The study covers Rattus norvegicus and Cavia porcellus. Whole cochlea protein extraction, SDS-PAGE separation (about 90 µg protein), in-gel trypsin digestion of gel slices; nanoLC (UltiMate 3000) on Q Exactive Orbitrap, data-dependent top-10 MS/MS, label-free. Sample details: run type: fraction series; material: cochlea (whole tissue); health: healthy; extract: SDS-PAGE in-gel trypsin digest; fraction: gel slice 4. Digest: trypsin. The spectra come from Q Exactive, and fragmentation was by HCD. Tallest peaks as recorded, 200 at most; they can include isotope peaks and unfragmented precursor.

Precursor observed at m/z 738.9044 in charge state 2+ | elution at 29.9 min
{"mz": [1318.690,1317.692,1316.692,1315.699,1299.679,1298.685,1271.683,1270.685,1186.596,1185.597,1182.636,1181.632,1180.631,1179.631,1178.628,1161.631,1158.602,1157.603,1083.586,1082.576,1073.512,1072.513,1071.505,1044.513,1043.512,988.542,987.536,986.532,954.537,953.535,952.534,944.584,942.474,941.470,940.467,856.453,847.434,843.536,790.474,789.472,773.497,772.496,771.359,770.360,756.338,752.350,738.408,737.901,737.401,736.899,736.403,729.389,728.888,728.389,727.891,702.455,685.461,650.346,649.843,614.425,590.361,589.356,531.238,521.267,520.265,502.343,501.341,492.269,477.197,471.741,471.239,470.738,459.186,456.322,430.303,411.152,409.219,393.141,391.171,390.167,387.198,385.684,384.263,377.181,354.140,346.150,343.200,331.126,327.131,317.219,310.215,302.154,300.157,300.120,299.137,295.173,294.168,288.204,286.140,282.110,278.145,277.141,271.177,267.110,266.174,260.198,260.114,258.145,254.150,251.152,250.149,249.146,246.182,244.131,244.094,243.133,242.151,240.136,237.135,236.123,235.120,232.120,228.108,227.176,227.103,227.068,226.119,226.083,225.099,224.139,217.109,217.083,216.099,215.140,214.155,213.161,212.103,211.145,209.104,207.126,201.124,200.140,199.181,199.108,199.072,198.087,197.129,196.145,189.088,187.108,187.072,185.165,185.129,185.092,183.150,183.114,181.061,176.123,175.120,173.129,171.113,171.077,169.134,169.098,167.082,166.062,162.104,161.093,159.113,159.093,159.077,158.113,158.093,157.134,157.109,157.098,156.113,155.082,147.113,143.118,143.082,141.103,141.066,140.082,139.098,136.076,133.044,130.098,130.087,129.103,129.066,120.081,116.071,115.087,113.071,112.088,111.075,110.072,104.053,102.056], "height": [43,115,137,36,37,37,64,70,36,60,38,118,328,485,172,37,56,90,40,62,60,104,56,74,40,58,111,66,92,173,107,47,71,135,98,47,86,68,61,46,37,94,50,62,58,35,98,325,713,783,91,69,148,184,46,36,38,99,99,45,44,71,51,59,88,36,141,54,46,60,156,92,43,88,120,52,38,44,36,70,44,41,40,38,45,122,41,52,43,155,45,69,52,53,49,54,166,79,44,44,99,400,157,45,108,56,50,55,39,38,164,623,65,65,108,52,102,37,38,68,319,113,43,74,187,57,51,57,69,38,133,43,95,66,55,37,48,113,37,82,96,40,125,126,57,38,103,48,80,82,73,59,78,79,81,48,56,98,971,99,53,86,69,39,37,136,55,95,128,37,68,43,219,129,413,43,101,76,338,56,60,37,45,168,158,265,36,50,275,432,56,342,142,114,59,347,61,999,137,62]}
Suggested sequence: TSQDTTASAIALGLK [0.90]
Modified residues: none; Monoisotopic mass: 1475.7831 Da; Precursor mass error: +7.5 ppm; Share of listed intensity explained: 10%; Bonds covered: 11 of 14; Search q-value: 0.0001; Protein match: Trifunctional enzyme subunit alpha, mitochondrial (HADHA, H0V6P1); Organism: Cavia porcellus; Measured neutral mass: 1475.794 Da; Residues the ladder does not order: T1-S2, Q3-T5
Assigned peaks: 147.113 (y1), 260.198 (y2), 317.219 (y3), 430.303 (y4), 501.341 (y5), 614.425 (y6), 685.461 (y7), 772.496 (y8), 843.536 (y9), 944.584 (y10), 189.088 (b2), 129.103 (y1-H2O), 130.087 (y1-NH3), 171.077 (b2-H2O), 299.137 (b3-H2O), 300.120 (b3-NH3), 161.093 (a2), 502.343 (y5 isotope), 773.497 (y8 isotope)